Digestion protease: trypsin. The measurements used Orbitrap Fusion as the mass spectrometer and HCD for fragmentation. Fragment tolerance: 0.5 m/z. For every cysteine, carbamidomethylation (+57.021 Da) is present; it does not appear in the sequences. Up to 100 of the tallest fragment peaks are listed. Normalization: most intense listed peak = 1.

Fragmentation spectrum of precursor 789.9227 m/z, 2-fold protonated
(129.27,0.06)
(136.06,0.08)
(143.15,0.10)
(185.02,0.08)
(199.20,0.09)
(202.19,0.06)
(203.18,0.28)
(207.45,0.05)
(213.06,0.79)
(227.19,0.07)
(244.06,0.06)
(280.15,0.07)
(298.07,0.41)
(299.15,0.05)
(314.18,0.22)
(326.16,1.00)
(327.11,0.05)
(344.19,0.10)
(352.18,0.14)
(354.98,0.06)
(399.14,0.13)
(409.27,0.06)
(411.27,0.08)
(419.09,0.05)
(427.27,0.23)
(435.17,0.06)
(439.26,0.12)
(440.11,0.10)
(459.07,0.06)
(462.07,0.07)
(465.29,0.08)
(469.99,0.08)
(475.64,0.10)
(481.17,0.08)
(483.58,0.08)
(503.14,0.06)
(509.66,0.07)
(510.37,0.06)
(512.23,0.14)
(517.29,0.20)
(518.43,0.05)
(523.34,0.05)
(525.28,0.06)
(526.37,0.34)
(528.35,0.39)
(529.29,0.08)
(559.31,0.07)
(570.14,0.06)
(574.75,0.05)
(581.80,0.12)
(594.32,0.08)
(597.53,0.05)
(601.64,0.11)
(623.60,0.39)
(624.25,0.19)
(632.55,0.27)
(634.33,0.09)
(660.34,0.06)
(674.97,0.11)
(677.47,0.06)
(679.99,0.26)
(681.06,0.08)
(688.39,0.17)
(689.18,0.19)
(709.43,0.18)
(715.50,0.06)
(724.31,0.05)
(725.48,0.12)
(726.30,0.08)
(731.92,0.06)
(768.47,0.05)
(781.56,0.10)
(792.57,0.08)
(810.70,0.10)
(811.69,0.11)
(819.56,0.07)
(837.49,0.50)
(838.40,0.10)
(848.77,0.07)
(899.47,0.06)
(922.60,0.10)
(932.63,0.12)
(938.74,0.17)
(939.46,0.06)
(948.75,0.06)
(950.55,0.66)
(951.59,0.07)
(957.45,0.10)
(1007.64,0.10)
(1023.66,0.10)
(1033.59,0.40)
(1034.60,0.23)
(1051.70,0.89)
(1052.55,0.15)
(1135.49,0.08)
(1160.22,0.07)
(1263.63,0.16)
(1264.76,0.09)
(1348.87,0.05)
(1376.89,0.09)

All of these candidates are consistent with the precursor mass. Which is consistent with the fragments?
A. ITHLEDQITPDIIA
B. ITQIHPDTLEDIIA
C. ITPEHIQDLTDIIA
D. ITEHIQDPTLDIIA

Candidate A. b and y ions matched: 17 for A, 7 for B, 9 for C and 12 for D.

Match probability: 0.99
Peaks accounted for:
203.18 y2
352.18 b3
465.29 b4
510.37 y5-H2O
526.37 b9^2
528.35 y5
529.29 y5 M+1
594.32 b5
632.55 b11^2
709.43 b6
819.56 b7-H2O
837.49 b7
838.40 b7 M+1
950.55 b8
951.59 b8 M+1
1033.59 b9-H2O
1051.70 b9
1052.55 b9 M+1
1263.63 b11
1264.76 b11 M+1
1376.89 b12